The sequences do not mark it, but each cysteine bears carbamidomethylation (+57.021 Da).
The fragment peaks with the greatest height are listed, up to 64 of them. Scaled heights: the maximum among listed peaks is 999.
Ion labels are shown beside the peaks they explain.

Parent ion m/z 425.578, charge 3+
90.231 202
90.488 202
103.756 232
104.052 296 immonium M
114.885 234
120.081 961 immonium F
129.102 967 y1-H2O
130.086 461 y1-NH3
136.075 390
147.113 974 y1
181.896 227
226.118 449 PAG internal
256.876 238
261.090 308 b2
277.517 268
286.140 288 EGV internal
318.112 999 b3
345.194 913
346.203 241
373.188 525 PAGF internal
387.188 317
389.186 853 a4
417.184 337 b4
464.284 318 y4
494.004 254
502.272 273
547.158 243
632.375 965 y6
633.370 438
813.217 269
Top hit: MEGVLIPAGFIK 99%
Matched intensity: 64% | Bond coverage: 6 of 11 | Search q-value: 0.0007 | Order taken from the database: M1-E2, P7-A8, G9-I11

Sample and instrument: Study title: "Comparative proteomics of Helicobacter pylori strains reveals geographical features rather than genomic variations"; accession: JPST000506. Recorded for this sample: organism: Helicobacter pylori. Proteolysis was carried out with trypsin.